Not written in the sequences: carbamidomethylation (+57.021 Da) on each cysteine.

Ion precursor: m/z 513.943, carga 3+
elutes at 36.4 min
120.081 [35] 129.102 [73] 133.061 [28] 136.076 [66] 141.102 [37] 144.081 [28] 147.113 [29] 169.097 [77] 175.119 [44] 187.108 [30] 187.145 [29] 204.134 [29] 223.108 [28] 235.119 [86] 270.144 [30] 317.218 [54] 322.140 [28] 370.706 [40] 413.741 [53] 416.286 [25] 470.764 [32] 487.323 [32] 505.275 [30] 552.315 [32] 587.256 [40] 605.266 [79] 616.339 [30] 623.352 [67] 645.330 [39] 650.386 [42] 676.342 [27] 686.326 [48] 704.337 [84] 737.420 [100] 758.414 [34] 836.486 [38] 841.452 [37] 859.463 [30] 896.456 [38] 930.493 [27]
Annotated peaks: 147.11 -> y1 +K; 204.13 -> y2 +G; 317.22 -> y3 +L; 416.29 -> y4 +V; 487.32 -> y5 +A; 650.39 -> y6 +Y; 737.42 -> y7 +S; 836.49 -> y8 +V; 235.12 -> b2 +HP; 605.27 -> b6; 704.34 -> b7 +V; 129.10 -> y1-H2O; 187.11 -> y2-NH3; 587.26 -> b6-H2O; 686.33 -> b7-H2O; 676.34 -> a7; 322.14 -> int SYA; 136.08 -> imm(Y)
Putative peptide: HPSEPGVVSYAVLGK
Posterior probability: 99%
Chemical formula: C70H110N18O21 | Calculated mass: 1538.8093 Da | Share of listed intensity explained: 52% | Backbone bonds with an ion: 10 of 14 | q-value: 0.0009 | Observed mass: 1538.807 Da | Peptide ends: one end was not made by the enzyme

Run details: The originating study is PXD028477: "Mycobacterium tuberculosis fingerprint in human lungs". The study covers Homo sapiens and Mycobacterium tuberculosis H37Rv. Protease for the digest: trypsin. Mass spectrometer: Q Exactive HF-X.